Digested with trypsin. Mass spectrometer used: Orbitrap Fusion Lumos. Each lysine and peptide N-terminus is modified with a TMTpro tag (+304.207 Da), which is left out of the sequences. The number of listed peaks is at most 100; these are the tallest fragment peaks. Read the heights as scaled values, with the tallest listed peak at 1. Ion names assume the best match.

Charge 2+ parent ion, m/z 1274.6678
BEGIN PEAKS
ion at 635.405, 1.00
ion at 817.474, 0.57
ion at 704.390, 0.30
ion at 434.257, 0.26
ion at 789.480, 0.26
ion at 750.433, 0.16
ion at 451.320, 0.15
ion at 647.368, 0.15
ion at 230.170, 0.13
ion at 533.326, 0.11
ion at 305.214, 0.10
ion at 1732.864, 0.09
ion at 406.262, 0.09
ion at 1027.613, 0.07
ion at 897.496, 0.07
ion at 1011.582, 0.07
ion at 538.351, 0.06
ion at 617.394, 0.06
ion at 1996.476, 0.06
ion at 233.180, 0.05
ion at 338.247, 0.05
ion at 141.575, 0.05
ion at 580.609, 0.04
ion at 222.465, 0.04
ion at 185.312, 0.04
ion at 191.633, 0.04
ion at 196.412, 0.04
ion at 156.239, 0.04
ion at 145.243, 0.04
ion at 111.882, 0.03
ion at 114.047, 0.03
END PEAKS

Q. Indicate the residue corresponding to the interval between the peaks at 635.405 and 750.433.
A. Measured gap 115.028 versus residue mass 115.027: a match to aspartate (D).

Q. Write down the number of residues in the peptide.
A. Peptide length = 17 residues.

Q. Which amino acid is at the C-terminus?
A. It is lysine (K).

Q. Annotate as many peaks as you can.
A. y1+ (451.320) | y2+ (538.351) | y3+ (635.405) | y4+ (750.433) | y5+ (897.496) | b1+ (434.257) | b2+ (533.326) | b3+ (647.368) | b4+ (704.390) | b5+ (817.474) | b7+ (1027.613) | y3-H2O+ (617.394) | a1+ (406.262) | a5+ (789.480) | cleaved tag (305.214)

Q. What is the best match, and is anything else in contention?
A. EVNGLPIMESNYFDPSK
Estimated probability: 0.99

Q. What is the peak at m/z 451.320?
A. The m/z 451.320 peak is y1+, meaning the last residue (K), charge 1+.

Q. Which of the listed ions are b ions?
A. b1, b2, b3, b4, b5 and b7.

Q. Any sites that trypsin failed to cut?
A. No missed sites.

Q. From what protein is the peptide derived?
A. NADH dehydrogenase [ubiquinone] 1 beta subcomplex subunit 11, mitochondrial (Ndufb11, O09111), residues 128 to 144.